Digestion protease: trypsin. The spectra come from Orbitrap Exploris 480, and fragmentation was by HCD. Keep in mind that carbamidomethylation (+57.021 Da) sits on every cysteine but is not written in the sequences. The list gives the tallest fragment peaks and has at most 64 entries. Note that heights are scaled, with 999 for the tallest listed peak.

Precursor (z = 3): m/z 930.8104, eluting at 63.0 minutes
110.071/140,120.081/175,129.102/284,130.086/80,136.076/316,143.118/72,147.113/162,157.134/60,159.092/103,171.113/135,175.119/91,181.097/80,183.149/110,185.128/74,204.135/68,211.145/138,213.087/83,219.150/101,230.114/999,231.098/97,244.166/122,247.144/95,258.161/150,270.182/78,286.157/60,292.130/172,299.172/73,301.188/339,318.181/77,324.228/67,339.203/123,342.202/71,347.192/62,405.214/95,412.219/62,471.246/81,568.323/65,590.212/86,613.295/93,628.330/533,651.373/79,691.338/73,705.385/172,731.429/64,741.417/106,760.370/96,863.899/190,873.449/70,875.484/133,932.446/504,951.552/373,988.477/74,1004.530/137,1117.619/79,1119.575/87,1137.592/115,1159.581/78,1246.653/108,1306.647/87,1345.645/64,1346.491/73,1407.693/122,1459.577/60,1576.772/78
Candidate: FVAIHHPFTSPM[Oxidation]TEDLPLLPTEPGK
Match confidence: 99%
Modifications: oxidation on M12 | Chemical formula: C129H196N30O37S | Theoretical neutral mass: 2789.4098 Da | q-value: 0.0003 | Observed mass: 2789.409 Da | Order not fixed by the main ion series: F1-V2, I4-H5, P7-S10, P11-M12, T13-D15, P17-L18, P20-E22
Fragment ions: 147.113 = y1+, 204.135 = y2+, 301.188 = y3+, 628.330 = y6+, 741.417 = y7+, 951.552 = y9+, 247.144 = b2+, 318.181 = b3+, 568.323 = b5+, 705.385 = b6+, 1137.592 = b10+, 691.338 = b12++, 863.899 = b15++, 129.102 = y1-H2O+, 130.086 = y1-NH3+, 412.219 = y4-H2O+, 1119.575 = b10-H2O+, 219.150 = a2+, 324.228 = internal-LPL, 590.212 = internal-PM[Oxidation]TED, 651.373 = internal-PLLPTE, 110.071 = imm H, 120.081 = imm F
Likely also present: WVNSEEIEGSSAAELLK (2+, m/z 931.46): 286.157 = b2+, 731.429 = y7+, 875.484 = y9+, 1004.530 = y10+, 1246.653 = y12+, 1576.772 = y15+